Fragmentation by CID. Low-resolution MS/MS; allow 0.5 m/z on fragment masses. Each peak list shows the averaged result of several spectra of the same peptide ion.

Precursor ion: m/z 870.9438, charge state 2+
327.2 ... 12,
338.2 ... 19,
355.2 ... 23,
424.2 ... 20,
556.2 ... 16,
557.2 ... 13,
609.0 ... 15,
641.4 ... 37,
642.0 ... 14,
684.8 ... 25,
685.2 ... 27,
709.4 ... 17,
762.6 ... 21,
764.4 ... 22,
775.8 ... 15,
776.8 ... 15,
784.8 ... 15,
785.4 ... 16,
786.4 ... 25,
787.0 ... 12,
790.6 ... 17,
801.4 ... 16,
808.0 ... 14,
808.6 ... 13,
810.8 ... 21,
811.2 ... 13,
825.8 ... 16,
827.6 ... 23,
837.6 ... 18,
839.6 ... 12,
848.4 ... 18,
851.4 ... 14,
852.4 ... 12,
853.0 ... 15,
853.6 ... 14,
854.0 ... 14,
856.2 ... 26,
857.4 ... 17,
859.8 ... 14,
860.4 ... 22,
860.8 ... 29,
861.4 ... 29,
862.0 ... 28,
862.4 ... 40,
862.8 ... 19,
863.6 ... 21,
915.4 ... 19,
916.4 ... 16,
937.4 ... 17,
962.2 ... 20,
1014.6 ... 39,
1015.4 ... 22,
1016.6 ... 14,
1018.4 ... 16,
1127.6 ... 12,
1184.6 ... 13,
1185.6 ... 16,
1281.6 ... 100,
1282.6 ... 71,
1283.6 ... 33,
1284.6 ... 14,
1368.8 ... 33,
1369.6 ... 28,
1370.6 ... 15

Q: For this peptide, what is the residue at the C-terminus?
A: Arginine [R].

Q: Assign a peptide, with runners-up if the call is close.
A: ATSISPGLVETEFAYR (99%)

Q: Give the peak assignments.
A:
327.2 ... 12 [unknown],
338.2 ... 19 [y(2)],
355.2 ... 23 [b(4)-H2O],
424.2 ... 20 [unknown],
556.2 ... 16 [y(4)],
557.2 ... 13 [unknown],
609.0 ... 15 [unknown],
641.4 ... 37 [y(11)^2],
642.0 ... 14 [unknown],
684.8 ... 25 [unknown],
685.2 ... 27 [y(5)],
709.4 ... 17 [b(8)-H2O],
762.6 ... 21 [unknown],
764.4 ... 22 [unknown],
775.8 ... 15 [unknown],
776.8 ... 15 [unknown],
784.8 ... 15 [unknown],
785.4 ... 16 [unknown],
786.4 ... 25 [y(6)],
787.0 ... 12 [unknown],
790.6 ... 17 [unknown],
801.4 ... 16 [unknown],
808.0 ... 14 [unknown],
808.6 ... 13 [b(9)-H2O],
810.8 ... 21 [unknown],
811.2 ... 13 [unknown],
825.8 ... 16 [unknown],
827.6 ... 23 [unknown],
837.6 ... 18 [unknown],
839.6 ... 12 [unknown],
848.4 ... 18 [unknown],
851.4 ... 14 [unknown],
852.4 ... 12 [unknown],
853.0 ... 15 [unknown],
853.6 ... 14 [unknown],
854.0 ... 14 [unknown],
856.2 ... 26 [unknown],
857.4 ... 17 [unknown],
859.8 ... 14 [unknown],
860.4 ... 22 [unknown],
860.8 ... 29 [unknown],
861.4 ... 29 [unknown],
862.0 ... 28 [unknown],
862.4 ... 40 [unknown],
862.8 ... 19 [unknown],
863.6 ... 21 [unknown],
915.4 ... 19 [y(7)],
916.4 ... 16 [unknown],
937.4 ... 17 [unknown],
962.2 ... 20 [unknown],
1014.6 ... 39 [y(8)],
1015.4 ... 22 [y(8)+i],
1016.6 ... 14 [unknown],
1018.4 ... 16 [unknown],
1127.6 ... 12 [y(9)],
1184.6 ... 13 [y(10)],
1185.6 ... 16 [b(12)],
1281.6 ... 100 [y(11)],
1282.6 ... 71 [y(11)+i],
1283.6 ... 33 [unknown],
1284.6 ... 14 [unknown],
1368.8 ... 33 [y(12)],
1369.6 ... 28 [unknown],
1370.6 ... 15 [unknown]

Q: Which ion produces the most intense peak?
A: The ion at m/z 1281.6 is y(11), corresponding to the last 11 residues (PGLVETEFAYR), charge 1+.